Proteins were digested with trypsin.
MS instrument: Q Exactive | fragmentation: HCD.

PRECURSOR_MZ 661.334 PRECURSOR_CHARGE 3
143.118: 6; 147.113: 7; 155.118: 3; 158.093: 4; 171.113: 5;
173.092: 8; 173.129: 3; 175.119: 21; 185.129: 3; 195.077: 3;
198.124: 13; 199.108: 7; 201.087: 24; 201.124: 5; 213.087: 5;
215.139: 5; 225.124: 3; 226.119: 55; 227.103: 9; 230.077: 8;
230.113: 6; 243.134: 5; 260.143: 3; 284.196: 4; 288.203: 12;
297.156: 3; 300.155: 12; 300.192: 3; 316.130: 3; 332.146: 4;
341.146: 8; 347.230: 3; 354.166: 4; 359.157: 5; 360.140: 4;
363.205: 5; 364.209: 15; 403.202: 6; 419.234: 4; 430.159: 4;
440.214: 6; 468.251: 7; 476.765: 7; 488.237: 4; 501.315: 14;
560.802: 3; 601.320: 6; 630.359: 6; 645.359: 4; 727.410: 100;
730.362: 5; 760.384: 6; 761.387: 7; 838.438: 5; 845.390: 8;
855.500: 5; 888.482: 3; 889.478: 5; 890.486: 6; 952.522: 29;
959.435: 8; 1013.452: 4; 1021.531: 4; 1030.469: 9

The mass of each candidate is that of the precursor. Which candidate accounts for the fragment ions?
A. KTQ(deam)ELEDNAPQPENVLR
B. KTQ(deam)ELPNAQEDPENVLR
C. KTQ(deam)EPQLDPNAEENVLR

KTQ(deam)ELEDNAPQPENVLR, choice A.

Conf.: 95%
Explained peaks: 175.119 (y_1) | 288.203 (y_2) | 501.315 (y_4) | 630.359 (y_5) | 727.410 (y_6) | 364.209 (y_6++) | 952.522 (y_8) | 476.765 (y_8++) | 488.237 (b_4) | 601.320 (b_5) | 730.362 (b_6) | 845.390 (b_7) | 959.435 (b_8) | 1030.469 (b_9) | 158.093 (y_1-NH3) | 838.438 (y_7-NH3) | 419.234 (y_7-H2O++) | 468.251 (y_8-NH3++) | 1013.452 (b_9-NH3) | 198.124 (internal PQ-CO) | 199.108 (internal PE-CO) | 215.139 (internal EL-CO) | 225.124 (internal EL-H2O) | 226.119 (internal PQ) | 227.103 (internal PE) | 230.077 (internal DN) | 243.134 (internal EL) | 297.156 (internal APQ) | 341.146 (internal PEN) | 360.140 (internal TQ(deam)E) | 430.159 (internal EDNA) | 440.214 (internal PENV)